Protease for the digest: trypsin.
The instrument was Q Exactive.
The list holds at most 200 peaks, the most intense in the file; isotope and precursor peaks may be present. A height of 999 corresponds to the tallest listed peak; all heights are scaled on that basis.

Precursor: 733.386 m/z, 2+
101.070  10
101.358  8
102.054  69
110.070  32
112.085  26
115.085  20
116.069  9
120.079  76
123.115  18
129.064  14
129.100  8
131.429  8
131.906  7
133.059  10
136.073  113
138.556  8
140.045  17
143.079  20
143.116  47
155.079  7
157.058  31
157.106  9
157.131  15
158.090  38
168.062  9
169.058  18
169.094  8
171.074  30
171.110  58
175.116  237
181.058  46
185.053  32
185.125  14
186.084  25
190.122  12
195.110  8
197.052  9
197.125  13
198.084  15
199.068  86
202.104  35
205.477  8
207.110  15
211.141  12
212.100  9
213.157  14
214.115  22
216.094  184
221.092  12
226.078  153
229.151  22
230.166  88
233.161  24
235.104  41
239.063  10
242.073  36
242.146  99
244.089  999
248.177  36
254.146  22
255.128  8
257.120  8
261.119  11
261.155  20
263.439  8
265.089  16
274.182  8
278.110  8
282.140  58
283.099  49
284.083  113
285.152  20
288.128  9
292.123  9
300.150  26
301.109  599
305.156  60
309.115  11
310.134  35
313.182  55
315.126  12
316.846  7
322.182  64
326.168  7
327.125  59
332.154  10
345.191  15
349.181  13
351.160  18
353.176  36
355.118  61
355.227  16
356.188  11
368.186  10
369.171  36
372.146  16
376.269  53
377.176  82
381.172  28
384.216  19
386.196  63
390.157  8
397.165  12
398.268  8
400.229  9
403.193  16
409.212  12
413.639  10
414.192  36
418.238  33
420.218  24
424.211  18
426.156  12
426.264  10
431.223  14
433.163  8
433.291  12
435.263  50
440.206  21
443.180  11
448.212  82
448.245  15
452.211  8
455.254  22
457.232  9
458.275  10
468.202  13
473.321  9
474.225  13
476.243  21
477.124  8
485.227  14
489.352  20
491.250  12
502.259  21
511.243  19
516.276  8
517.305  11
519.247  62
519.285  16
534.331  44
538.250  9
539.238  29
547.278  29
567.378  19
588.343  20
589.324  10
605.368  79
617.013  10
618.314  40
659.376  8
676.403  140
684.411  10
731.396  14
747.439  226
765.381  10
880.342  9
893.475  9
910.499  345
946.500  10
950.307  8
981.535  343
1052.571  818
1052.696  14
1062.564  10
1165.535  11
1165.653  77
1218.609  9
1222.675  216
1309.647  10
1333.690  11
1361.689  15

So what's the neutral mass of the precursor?
1464.757 Da, where the mass equals 2 times (m/z − 1.00728).

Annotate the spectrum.
- 175.116: y1
- 322.182: y2
- 435.263: y3
- 534.331: y4
- 605.368: y5
- 676.403: y6
- 747.439: y7
- 910.499: y8
- 981.535: y9
- 1052.571: y10
- 1165.653: y11
- 1222.675: y12
- 244.089: b2
- 301.109: b3
- 414.192: b4
- 485.227: b5
- 157.106: y1-H2O
- 158.090: y1-NH3
- 305.156: y2-NH3
- 418.238: y3-NH3
- 517.305: y4-NH3
- 588.343: y5-NH3
- 659.376: y6-NH3
- 893.475: y8-NH3
- 226.078: b2-H2O
- 283.099: b3-H2O
- 284.083: b3-NH3
- 397.165: b4-NH3
- 468.202: b5-NH3
- 538.250: b6-H2O
- 539.238: b6-NH3
- 216.094: a2
- 386.196: a4
- 457.232: a5
- 115.085: AA-CO internal
- 143.079: AA internal
- 143.116: GI-CO internal
- 157.131: IA-CO internal
- 171.110: GI internal
- 185.125: IA internal
- 207.110: AY-CO internal
- 213.157: VL internal
- 214.115: AAA internal
- 233.161: LF-CO internal
- 235.104: AY internal
- 242.146: GIA internal
- 261.155: LF internal
- 282.140: EGI-H2O internal
- 300.150: EGI internal
- 313.182: GIAA internal
- 355.227: AAVL internal
- 377.176: AAYA internal
- 102.054: imm(E)
- 112.085: imm(R-NH3)
- 120.079: imm(F)
- 136.073: imm(Y)

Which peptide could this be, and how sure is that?
NEGIAAYAAAVLFR (prob. 90%)

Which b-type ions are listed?
b2, b3, b4 and b5.

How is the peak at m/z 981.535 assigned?
The signal at m/z 981.535 corresponds to y9, namely the last 9 residues (AYAAAVLFR), charge 1+.

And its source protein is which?
Armadillo segment polarity protein (NEMVEDRAFT_v1g121800, A7SKL9), residues 335 to 348; the same sequence is also encoded elsewhere (other genes: 1).

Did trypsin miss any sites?
It has none.